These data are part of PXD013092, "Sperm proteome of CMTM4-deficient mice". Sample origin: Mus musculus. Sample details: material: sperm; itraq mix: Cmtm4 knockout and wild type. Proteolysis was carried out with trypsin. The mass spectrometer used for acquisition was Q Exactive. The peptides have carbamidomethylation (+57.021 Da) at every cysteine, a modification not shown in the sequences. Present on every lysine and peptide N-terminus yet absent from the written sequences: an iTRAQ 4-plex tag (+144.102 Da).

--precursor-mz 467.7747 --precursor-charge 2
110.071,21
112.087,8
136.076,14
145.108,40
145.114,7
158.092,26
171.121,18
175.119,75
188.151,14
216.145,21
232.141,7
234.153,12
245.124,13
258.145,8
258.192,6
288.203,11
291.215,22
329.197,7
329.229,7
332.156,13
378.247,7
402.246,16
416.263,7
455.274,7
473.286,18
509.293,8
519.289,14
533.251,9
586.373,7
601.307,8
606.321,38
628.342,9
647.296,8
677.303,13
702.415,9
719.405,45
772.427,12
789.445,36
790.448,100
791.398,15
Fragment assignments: [(175.119, "y1"), (519.289, "y5"), (606.321, "y6"), (719.405, "y7"), (216.145, "b1"), (329.229, "b2"), (416.263, "b3"), (473.286, "b4"), (586.373, "b5"), (158.092, "y1-NH3"), (245.124, "y2-NH3"), (332.156, "y3-NH3"), (455.274, "b4-H2O"), (188.151, "a1"), (258.145, "internal-LSG"), (112.087, "immonium R-NH3"), (145.108, "intact tag")]
Ranked matches:
#1 ALSGLSSR | 0.99
Error: -1.8 ppm | Matched intensity: 49% | Precursor neutral mass: 933.535 Da